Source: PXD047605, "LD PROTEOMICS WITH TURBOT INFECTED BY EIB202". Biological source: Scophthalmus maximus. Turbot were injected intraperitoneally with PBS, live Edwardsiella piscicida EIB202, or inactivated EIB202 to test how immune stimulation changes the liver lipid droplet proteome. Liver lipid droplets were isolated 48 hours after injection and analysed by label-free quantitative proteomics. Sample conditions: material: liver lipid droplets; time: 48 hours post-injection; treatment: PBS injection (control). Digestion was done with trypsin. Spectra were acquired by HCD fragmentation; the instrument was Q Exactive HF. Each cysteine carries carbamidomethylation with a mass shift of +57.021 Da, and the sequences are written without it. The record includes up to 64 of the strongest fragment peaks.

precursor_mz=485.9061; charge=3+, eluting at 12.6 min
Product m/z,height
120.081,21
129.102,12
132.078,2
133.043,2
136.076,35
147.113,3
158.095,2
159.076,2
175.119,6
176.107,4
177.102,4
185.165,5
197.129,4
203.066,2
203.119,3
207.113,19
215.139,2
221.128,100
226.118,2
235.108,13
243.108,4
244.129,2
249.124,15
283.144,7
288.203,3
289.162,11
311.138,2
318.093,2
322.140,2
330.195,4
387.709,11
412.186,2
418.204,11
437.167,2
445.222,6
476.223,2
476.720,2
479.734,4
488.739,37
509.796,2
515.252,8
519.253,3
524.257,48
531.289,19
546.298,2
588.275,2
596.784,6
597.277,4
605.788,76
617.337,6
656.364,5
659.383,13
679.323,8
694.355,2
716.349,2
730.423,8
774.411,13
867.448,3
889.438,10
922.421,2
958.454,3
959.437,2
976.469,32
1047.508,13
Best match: VICTDPNPHFQK
Certainty: possible, 55%
Next best: none of these (possible, 45%)
Measured neutral mass: 1454.696 Da
Peak annotations: 147.113: y1; 656.364: y5; 867.448: y7; 129.102: y1-H2O; 185.165: a2; 120.081: imm F; 133.043: imm C(cam)